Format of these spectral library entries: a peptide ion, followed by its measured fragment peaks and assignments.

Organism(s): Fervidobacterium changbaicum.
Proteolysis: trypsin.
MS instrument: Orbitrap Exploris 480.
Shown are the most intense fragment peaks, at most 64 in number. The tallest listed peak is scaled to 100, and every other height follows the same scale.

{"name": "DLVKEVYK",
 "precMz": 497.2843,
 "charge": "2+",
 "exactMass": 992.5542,
 "peakList": [[120.081, 18], [129.066, 4], [129.102, 83, "y1-H2O"], [130.066, 5], [130.086, 35, "y1-NH3"], [136.076, 100, "Y immonium"], [147.075, 6], [147.113, 43, "y1"], [152.489, 4], [157.096, 6], [160.764, 4], [170.440, 4], [173.128, 13], [175.119, 26], [183.113, 5], [183.149, 6], [201.123, 100, "a2"], [201.145, 8], [204.133, 4], [207.112, 8], [225.099, 15], [226.538, 26], [226.570, 19], [229.118, 43, "b2"], [229.149, 6], [240.136, 5], [241.062, 5], [278.112, 5], [283.833, 4], [310.175, 16, "y2"], [328.185, 5, "b3"], [357.213, 18, "int(VKE)"], [383.227, 13, "y6++"], [385.212, 5], [409.247, 9, "y3"], [412.212, 5], [434.236, 7], [439.776, 5, "y7++"], [440.189, 7], [440.262, 4], [456.278, 5, "b4"], [479.104, 5], [520.277, 15, "y4-H2O"], [538.287, 18, "y4"], [545.336, 15], [555.214, 36], [567.310, 11, "b5-H2O"], [569.260, 4], [585.318, 9, "b5"], [640.303, 7], [648.332, 5], [660.369, 28], [666.383, 36, "y5"], [668.293, 7], [684.389, 13, "b6"], [747.403, 8], [761.402, 4], [765.453, 32, "y6"], [823.429, 35]]}
Est. probability: 99%

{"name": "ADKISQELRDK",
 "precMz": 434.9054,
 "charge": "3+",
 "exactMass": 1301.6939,
 "peakList": [[129.102, 100, "y1-H2O"], [141.066, 14], [147.113, 16, "y1"], [159.076, 11, "a2"], [173.129, 13], [178.053, 25], [210.950, 31], [212.948, 17], [226.118, 15], [226.543, 83], [226.574, 19], [236.122, 8], [284.322, 7], [291.043, 21], [351.984, 8], [438.229, 16, "y7++"], [494.775, 28, "y8++"], [531.326, 17, "y4"], [558.818, 13, "y9++"], [592.297, 16], [616.340, 10, "y10++"], [660.364, 17, "y5"], [670.306, 10], [788.434, 11, "y6"], [858.421, 8, "y7-NH3"], [875.459, 34, "y7"]]}
Est. probability: 99%

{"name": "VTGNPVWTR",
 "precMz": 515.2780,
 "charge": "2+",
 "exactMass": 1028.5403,
 "peakList": [[120.081, 13], [127.050, 10], [128.107, 23], [129.102, 28], [130.086, 12], [133.043, 5], [136.076, 19], [147.113, 23], [155.045, 6], [155.118, 6], [159.077, 6, "int(TG)"], [169.134, 6, "int(PV-CO)"], [172.072, 10, "int(GN)"], [173.128, 50, "a2"], [175.119, 20, "y1"], [183.113, 10, "b2-H2O"], [187.107, 7], [197.128, 7, "int(PV)"], [199.181, 8], [201.123, 41, "b2"], [212.138, 4], [226.119, 4], [226.543, 34], [229.155, 11], [240.134, 18, "b3-H2O"], [244.167, 8], [255.145, 5], [258.146, 5, "b3"], [272.171, 6], [273.120, 13, "int(TGN)"], [276.102, 5], [276.166, 11, "y2"], [317.190, 6], [319.104, 4], [327.166, 7], [329.688, 23, "y5++"], [347.227, 5], [368.194, 5, "int(GNPV)"], [369.682, 9], [372.187, 5, "b4"], [373.148, 6], [397.226, 7], [445.223, 4, "y3-NH3"], [455.133, 5], [462.246, 19, "y3"], [465.238, 4], [474.243, 8], [498.303, 7], [509.237, 4], [547.344, 10], [561.312, 9, "y4"], [641.337, 6, "y5-NH3"], [658.366, 100, "y5"], [675.298, 5], [710.409, 11], [772.408, 12, "y6"], [812.413, 5], [829.429, 91, "y7"], [831.422, 7], [840.395, 5], [912.466, 5, "y8-H2O"], [918.438, 7], [930.477, 31, "y8"], [941.455, 6]]}
Est. probability: 99%

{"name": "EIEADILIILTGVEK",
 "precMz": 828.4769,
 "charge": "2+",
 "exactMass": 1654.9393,
 "peakList": [[120.081, 11], [129.103, 14, "y1-H2O"], [136.076, 9], [147.113, 6, "y1"], [159.092, 11], [197.129, 11], [215.139, 28, "a2"], [225.123, 9, "b2-H2O"], [226.542, 100], [226.574, 32], [228.135, 5], [243.134, 8, "b2"], [252.167, 6], [299.212, 5], [316.113, 9, "int(EAD)"], [354.164, 8, "b3-H2O"], [372.179, 7, "b3"], [432.245, 6, "y4"], [439.802, 5], [533.290, 9, "y5"], [540.232, 7, "b5-H2O"], [556.288, 5], [646.373, 8, "y6"], [759.462, 11, "y7"], [760.483, 6], [826.833, 6], [872.553, 17, "y8"], [985.634, 21, "y9"], [1098.714, 8, "y10"], [1284.775, 7, "y12"], [1392.730, 6], [1413.812, 11, "y13"]]}
Est. probability: 99%